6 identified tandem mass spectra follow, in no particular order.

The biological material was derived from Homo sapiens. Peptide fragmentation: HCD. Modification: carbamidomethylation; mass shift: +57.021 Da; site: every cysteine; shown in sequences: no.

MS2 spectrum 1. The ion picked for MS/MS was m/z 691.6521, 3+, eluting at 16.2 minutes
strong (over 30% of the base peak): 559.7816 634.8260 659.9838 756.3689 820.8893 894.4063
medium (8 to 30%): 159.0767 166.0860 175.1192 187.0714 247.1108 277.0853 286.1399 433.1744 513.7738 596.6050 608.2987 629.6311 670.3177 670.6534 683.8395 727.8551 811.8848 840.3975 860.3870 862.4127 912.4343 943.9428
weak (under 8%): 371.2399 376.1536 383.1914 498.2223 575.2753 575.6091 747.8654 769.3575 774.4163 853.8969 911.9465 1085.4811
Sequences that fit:
#1 GEVM[Oxidation]EGADNQGAGEQGRPVR 90%
PTMs: oxidation on M4; Formula: C81H133N29O33S; Explained intensity: 70%; Protein's organism: Homo sapiens; Measured neutral mass: 2071.934 Da
Ion assignments: 159.0767 = a2, 175.1192 = y1, 187.0714 = b2, 247.1108 = int VM[Oxidation], 277.0853 = int M[Oxidation]E, 286.1399 = b3, 371.2399 = y3, 376.1536 = int EVM[Oxidation], 433.1744 = b4, 498.2223 = b5-CH4SO, 513.7738 = y10++, 596.6050 = y17+++, 629.6311 = y18+++, 634.8260 = y12++, 670.3177 = parent-CH4SO+++, 670.6534 = parent-CH4SO+++ iso1, 727.8551 = y14++, 756.3689 = y15++, 811.8848 = y16-H2O++, 820.8893 = y16++, 862.4127 = y17-CH4SO++, 894.4063 = y17++, 911.9465 = y18-CH4SO++, 943.9428 = y18++

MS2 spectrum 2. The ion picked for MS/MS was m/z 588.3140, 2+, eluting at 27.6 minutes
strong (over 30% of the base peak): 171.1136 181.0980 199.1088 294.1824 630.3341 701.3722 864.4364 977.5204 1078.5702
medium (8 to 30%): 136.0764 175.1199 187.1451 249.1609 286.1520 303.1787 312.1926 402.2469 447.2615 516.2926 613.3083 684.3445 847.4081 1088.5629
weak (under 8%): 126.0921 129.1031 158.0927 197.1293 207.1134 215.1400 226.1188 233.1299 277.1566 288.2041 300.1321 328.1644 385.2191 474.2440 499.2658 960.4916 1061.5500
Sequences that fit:
#1 PTLYANNVQR 99%
PTMs: none; Formula: C51H82N16O16; Explained intensity: 95%; Protein's organism: Homo sapiens; Measured neutral mass: 1174.613 Da
Ion assignments: 136.0764 = imm. Y, 158.0927 = y1-NH3, 171.1136 = a2, 175.1199 = y1, 181.0980 = b2-H2O, 187.1451 = int TL-CO, 197.1293 = int TL-H2O, 199.1088 = b2, 215.1400 = int TL, 249.1609 = int LY-CO, 277.1566 = int LY, 286.1520 = y2-NH3, 294.1824 = b3-H2O, 300.1321 = int ANN, 303.1787 = y2, 312.1926 = b3, 328.1644 = int NNV, 385.2191 = y3-NH3, 402.2469 = y3, 499.2658 = y4-NH3, 516.2926 = y4, 613.3083 = y5-NH3, 630.3341 = y5, 684.3445 = y6-NH3, 701.3722 = y6, 847.4081 = y7-NH3, 864.4364 = y7, 960.4916 = y8-NH3, 977.5204 = y8, 1061.5500 = y9-NH3, 1078.5702 = y9

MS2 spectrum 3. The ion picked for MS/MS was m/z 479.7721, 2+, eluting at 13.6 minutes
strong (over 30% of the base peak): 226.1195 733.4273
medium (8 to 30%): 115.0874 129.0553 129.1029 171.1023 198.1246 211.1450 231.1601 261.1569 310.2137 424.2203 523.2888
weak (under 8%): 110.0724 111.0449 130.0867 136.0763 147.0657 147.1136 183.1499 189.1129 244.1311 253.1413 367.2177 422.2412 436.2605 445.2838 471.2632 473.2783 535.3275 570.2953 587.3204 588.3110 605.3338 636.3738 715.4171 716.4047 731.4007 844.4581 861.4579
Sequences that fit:
#1 PQPLVYNK 99%
PTMs: none; Formula: C45H71N11O12; Explained intensity: 74%; Protein's organism: Homo sapiens; Measured neutral mass: 957.530 Da
Ion assignments: 129.1029 = y1-H2O, 130.0867 = y1-NH3, 136.0763 = imm. Y, 147.1136 = y1, 183.1499 = int PL-CO, 198.1246 = a2, 211.1450 = int PL, 226.1195 = b2, 244.1311 = y2-NH3, 261.1569 = y2, 310.2137 = int PLV, 367.2177 = y6++, 424.2203 = y3, 436.2605 = b4, 471.2632 = parent-NH3++, 473.2783 = int PLVY, 523.2888 = y4, 535.3275 = b5, 587.3204 = int PLVYN, 636.3738 = y5, 716.4047 = y6-NH3, 733.4273 = y6, 844.4581 = y7-NH3

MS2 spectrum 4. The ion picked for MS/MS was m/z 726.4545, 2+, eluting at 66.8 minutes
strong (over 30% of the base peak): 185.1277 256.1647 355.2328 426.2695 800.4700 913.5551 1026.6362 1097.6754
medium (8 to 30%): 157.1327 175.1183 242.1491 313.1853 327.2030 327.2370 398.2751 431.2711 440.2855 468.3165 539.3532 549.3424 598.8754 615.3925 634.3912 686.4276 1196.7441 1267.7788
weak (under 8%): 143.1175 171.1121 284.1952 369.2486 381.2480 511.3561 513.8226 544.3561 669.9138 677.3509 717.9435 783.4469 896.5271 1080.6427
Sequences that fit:
#1 LAAVALINAAIQKGV 90%
PTMs: none; Formula: C66H118N18O18; Explained intensity: 85%; Protein's organism: Homo sapiens; Measured neutral mass: 1450.894 Da
Ion assignments: 143.1175 = int AV-CO, 157.1327 = a2, 171.1121 = int AV, 185.1277 = b2, 242.1491 = int IQ, 256.1647 = b3, 355.2328 = b4, 426.2695 = b5, 431.2711 = y4, 513.8226 = y10++, 539.3532 = b6, 544.3561 = y5, 549.3424 = y11++, 598.8754 = y12++, 615.3925 = y6, 634.3912 = y13++, 669.9138 = y14++, 686.4276 = y7, 717.9435 = parent-NH3++, 783.4469 = y8-NH3, 800.4700 = y8, 896.5271 = y9-NH3, 913.5551 = y9, 1026.6362 = y10, 1080.6427 = y11-NH3, 1097.6754 = y11, 1196.7441 = y12, 1267.7788 = y13

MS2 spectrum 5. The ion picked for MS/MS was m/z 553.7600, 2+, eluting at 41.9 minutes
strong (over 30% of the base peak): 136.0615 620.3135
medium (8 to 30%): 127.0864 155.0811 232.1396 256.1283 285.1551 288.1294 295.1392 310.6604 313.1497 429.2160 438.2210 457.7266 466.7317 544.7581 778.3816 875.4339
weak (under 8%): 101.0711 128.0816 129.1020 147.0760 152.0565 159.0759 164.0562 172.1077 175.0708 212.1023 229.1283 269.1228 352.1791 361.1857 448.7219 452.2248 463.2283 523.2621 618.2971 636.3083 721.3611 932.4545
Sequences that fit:
#1 [Carbamyl]-MGPGTPAGYGR 90%
PTMs: carbamylation on the N-terminus; Formula: C46H71N15O15S; Explained intensity: 69%; Protein's organism: Homo sapiens; Measured neutral mass: 1105.505 Da
Ion assignments: 127.0864 = int GP-CO, 155.0811 = int GP, 159.0759 = int GT, 212.1023 = int GPG, 232.1396 = y2, 256.1283 = int PGT, 310.6604 = y6++, 313.1497 = int GPGT, 352.1791 = y7-H2O++, 361.1857 = y7++, 429.2160 = y9-H2O++, 438.2210 = y9++, 452.2248 = y4, 457.7266 = y10-H2O++, 466.7317 = y10++, 523.2621 = y5, 620.3135 = y6, 721.3611 = y7, 778.3816 = y8, 875.4339 = y9, 932.4545 = y10

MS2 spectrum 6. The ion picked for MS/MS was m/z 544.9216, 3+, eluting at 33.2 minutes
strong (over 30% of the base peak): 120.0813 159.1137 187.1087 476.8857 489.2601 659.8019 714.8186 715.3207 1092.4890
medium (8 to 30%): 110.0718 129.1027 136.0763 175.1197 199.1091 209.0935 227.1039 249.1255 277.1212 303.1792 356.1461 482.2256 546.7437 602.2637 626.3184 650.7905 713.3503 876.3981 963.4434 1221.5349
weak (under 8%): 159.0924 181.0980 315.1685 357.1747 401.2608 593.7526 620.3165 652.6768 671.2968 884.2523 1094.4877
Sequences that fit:
#1 SVQPEESYSHWQR 99%
PTMs: none; Formula: C71H101N21O24; Explained intensity: 79%; Protein's organism: Homo sapiens; Measured neutral mass: 1631.743 Da
Ion assignments: 110.0718 = imm. H, 136.0763 = imm. Y, 159.0924 = imm. W, 159.1137 = a2, 175.1197 = y1, 187.1087 = b2, 199.1091 = int PE-CO, 209.0935 = int PE-H2O, 227.1039 = int PE, 303.1792 = y2, 315.1685 = b3, 356.1461 = int PEE, 357.1747 = y5++, 482.2256 = y7++, 489.2601 = y3, 546.7437 = y8++, 602.2637 = y9-H2O++, 626.3184 = y4, 650.7905 = y10-H2O++, 659.8019 = y10++, 713.3503 = y5, 714.8186 = y11-H2O++, 715.3207 = y11-NH3++, 963.4434 = y7, 1092.4890 = y8, 1221.5349 = y9